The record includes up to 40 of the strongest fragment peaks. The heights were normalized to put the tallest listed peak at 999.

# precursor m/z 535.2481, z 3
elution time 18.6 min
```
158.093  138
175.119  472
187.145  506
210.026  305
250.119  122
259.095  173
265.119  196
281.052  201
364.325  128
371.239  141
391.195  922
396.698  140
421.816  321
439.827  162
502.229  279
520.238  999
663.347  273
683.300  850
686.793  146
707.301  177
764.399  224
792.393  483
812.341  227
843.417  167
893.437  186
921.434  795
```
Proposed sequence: TLRYEEEYESER - 0.99
PTMs: none | Molecular formula: C68H102N18O27 | Theoretical neutral mass: 1602.7162 Da | Error: +3.9 ppm | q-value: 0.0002 | Neutral mass: 1602.722 Da | Order not fixed by the main ion series: T1-R3, Y4-E5, S10-E11
Fragment annotation:
  520.238 y4
  391.195 y3
  683.300 y5
  921.434 b7
  187.145 a2
  792.393 b6
  175.119 y1
  502.229 y4-H2O
  663.347 b5
  812.341 y6
  764.399 a6
  893.437 a7
  259.095 int EE
  686.793 y10-NH3^2
  371.239 b3
  396.698 b6^2
  158.093 y1-NH3

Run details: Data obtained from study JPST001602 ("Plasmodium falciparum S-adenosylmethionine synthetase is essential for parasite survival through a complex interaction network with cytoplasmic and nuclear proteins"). Sample conditions: organism: Plasmodium falciparum; strain: NF54; extract: streptavidin pull-down of biotinylated proteins; method: nanoLC-MS/MS Orbitrap Exploris 480 DDA positive mode. Proteolytic enzyme: trypsin. Fragmentation: HCD.